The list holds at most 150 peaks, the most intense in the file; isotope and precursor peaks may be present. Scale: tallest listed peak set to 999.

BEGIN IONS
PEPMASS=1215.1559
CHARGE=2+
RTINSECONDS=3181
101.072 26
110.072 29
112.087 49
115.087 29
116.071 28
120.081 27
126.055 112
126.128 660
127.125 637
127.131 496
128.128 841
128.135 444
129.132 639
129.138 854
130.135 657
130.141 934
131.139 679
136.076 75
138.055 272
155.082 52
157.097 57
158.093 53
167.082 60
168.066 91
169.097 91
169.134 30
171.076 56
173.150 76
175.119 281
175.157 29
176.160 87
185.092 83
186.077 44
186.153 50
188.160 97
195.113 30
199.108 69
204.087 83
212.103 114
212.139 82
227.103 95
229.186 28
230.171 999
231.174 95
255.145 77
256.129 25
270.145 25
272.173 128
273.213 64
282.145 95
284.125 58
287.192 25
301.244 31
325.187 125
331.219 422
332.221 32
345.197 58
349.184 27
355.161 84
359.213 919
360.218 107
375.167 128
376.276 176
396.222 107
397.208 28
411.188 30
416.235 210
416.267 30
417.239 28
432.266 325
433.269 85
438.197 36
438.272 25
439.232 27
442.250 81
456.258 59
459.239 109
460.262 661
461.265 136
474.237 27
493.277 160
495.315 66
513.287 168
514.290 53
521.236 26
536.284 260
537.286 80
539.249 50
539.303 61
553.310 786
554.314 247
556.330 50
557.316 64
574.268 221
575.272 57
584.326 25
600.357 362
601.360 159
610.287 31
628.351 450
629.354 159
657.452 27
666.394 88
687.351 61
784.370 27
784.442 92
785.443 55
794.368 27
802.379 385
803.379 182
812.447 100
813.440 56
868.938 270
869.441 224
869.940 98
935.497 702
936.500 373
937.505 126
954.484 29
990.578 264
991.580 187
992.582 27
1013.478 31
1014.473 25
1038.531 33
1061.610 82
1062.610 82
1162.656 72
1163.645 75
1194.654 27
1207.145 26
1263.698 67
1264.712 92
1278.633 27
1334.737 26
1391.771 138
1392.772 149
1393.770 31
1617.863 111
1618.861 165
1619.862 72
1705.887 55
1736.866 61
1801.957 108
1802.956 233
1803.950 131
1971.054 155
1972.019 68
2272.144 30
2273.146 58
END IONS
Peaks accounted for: 101.072 imm. Q, 112.087 imm. R-NH3, 126.128 reporter ion, 127.125 reporter ion, 127.131 reporter ion, 128.128 reporter ion, 128.135 reporter ion, 129.132 reporter ion, 129.138 reporter ion, 130.135 reporter ion, 130.141 reporter ion, 131.139 reporter ion, 157.097 internal PS-CO, 158.093 y(1)-NH3, 167.082 internal PS-H2O, 169.097 internal PA, 175.119 y(1), 185.092 internal PS, 195.113 internal PP, 199.108 internal TP, 227.103 internal PE, 230.171 cleaved tag, 231.174 cleaved tag 13C, 255.145 y(2)-NH3, 256.129 internal APS, 270.145 internal TPA, 272.173 y(2), 282.145 internal PSP, 284.125 internal PEG, 325.187 internal PVQ, 331.219 a(1), 332.221 a(1) 13C, 355.161 internal PEGA, 359.213 b(1), 360.218 b(1) 13C, 396.222 internal APVQ, 411.188 internal PSPE, 432.266 a(2), 433.269 a(2) 13C, 438.272 internal PVQI, 439.232 y(4)-NH3, 442.250 b(2)-H2O, 456.258 y(4), 460.262 b(2), 461.265 b(2) 13C, 536.284 y(5)-NH3, 537.286 y(5)-NH3 13C, 539.249 internal PSPEGA, 539.303 b(3)-H2O, 553.310 y(5), 554.314 y(5) 13C, 557.316 b(3), 600.357 a(4), 601.360 a(4) 13C, 628.351 b(4), 629.354 b(4) 13C, 666.394 y(6), 990.578 y(9), 991.580 y(9) 13C, 992.582 y(9) 13C2, 1038.531 b(8), 1061.610 y(10), 1062.610 y(10) 13C, 1162.656 y(11), 1263.698 y(12), 1264.712 y(12) 13C, 1334.737 y(13), 1391.771 y(14), 1392.772 y(14) 13C, 1393.770 y(14) 13C2, 1617.863 y(16), 1618.861 y(16) 13C, 1619.862 y(16) 13C2, 1801.957 y(18)
Peptide call: (tmt)-ETPAPSPEGATTAPVQIPPSPR
Probability: 99%
Modified residues: a TMT 6/10/11-plex tag on the N-terminus; Formula: C104[13C]4H174N27[15N]O35; Theoretical neutral mass: 2428.2801 Da; Precursor error: +7.1 ppm; Share of listed intensity explained: 70%; Backbone bonds with an ion: 16 of 21; Protein match: Nascent polypeptide-associated complex subunit alpha, muscle-specific form (Naca, P70670); Protein positions: 1363-1384; Species: Mus musculus; Observed mass: 2428.297 Da

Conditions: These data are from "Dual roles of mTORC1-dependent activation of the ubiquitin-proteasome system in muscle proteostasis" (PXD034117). The material is from Mus musculus. Recorded for this sample: material: skeletal muscle. Enzyme: trypsin. Acquisition instrument: Q Exactive HF.